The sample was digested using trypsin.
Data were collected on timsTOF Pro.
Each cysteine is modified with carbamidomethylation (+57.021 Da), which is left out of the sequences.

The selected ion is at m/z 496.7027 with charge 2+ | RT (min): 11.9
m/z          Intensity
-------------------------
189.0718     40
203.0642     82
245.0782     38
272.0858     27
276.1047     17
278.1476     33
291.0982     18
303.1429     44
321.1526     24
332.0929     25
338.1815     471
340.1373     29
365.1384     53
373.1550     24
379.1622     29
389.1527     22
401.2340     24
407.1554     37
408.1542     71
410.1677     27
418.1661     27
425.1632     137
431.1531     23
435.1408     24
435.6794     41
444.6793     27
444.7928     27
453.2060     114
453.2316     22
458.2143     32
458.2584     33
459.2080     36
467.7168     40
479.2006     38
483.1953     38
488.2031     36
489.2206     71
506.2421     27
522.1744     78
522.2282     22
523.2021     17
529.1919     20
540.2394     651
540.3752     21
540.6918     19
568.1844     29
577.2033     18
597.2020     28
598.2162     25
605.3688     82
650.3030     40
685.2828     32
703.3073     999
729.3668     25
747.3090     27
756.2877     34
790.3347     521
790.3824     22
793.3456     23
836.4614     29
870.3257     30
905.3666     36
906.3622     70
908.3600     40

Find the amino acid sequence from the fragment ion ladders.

A neutral mass of 991.391 Da follows from the precursor at m/z 496.7027 with charge 2+.

For the y series, read from the C-terminus and start from water plus a proton (19.018):
y2 338.1815: +319.1637 = a gap that may be R + Y (this step gives no order)
y3 453.2060: +115.0245 = D
y4 540.2394: +87.0334 = S
y5 703.3073: +163.0679 = Y
y6 790.3347: +87.0274 = S
y7 905.3666: +115.0319 = a gap consistent with D
From the final y ion to the full peptide (MH+): 87.03 = S

That gives S[115.0319]SYSD[319.1637]; these steps do not settle the rest.

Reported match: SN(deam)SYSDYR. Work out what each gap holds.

- N(deam): calculated 115.027, observed 115.0319
- YR: calculated 319.164, observed 319.1637
The peptide's calculated mass is 991.388 Da.

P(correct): 99%
Marked peaks: 338.1815 y2, 453.2060 y3, 540.2394 y4, 703.3073 y5, 790.3347 y6, 905.3666 y7, 203.0642 b2, 321.1526 y2-NH3, 522.2282 y4-H2O, 685.2828 y5-H2O, 444.6793 y7-NH3²⁺, 272.0858 b3-H2O, 522.1744 b5-H2O, 529.1919 int(YSDY)